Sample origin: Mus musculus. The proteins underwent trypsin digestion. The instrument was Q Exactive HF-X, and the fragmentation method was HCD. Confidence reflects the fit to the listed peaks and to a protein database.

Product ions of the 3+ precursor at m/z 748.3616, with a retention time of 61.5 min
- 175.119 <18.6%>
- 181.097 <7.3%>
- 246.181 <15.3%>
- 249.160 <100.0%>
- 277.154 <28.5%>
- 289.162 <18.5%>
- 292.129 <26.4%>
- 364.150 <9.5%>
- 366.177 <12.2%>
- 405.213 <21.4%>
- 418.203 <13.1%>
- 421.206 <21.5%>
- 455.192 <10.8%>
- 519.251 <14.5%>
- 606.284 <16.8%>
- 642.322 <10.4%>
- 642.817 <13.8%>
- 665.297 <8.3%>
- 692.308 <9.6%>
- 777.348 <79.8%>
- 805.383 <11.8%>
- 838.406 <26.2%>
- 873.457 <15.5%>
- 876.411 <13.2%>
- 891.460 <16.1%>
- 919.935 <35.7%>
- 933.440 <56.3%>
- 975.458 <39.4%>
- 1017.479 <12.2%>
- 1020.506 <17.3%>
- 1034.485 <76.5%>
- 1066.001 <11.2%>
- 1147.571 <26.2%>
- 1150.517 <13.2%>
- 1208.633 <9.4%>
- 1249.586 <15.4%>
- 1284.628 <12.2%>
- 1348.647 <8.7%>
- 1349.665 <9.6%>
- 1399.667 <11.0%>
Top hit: LYQYYLDHLTGVGNSTEGGR (confident, 99%)
PTMs: none; Molecular formula: C99H147N27O33; Calculated mass: 2242.0655 Da; Mass error: -1.1 ppm; Explained intensity: 76%; Bond coverage: 15 of 19; Protein match: Transcriptional regulator ATRX (Atrx, Q61687); Residues: 1831-1850; Protein's organism: Mus musculus; Precursor neutral mass: 2242.063 Da
Ion assignments:
175.12 → y1
249.16 → a2
277.15 → b2
289.16 → y3
292.13 → YQ internal
366.18 → LDH internal
405.21 → b3
418.20 → y4
455.19 → YQY internal
519.25 → y5
606.28 → y6
642.82 → y13(2+)
777.35 → y8
838.41 → y16(2+)
876.41 → y9
919.94 → y17(2+)
933.44 → y10
975.46 → y18-NH3(2+)
1034.49 → y11
1147.57 → y12
1284.63 → y13
1349.67 → b11-H2O
1399.67 → y14